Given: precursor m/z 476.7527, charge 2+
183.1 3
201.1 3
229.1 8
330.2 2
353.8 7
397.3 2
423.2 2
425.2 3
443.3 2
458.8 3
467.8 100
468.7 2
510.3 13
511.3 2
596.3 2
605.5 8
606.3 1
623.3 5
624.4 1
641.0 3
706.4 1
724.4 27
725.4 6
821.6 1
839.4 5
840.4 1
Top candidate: LDTISFEK
Assignment confidence: almost certain, 99%
Other candidates: none
Theoretical neutral mass: 951.4913 Da; Precursor error: -0.5 ppm; Precursor neutral mass: 951.491 Da; Residues the ladder does not order: F6-K8
Assigned peaks:
467.8,parent-H2O^2+
724.4,y6
510.3,y4
229.1,b2
353.8,y6-H2O^2+
725.4,y6 isotope
623.3,y5
839.4,y7
425.2,b4-H2O
201.1,a2
330.2,b3
511.3,y4 isotope
443.3,b4
423.2,y3
840.4,y7 isotope
624.4,y5 isotope

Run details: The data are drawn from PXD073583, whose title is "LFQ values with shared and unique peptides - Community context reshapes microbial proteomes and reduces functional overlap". Sample conditions: medium: YCFA medium. Enzyme used for proteolysis: trypsin. The fragmentation method was CID. Fragment m/z values are accurate only to about 0.5.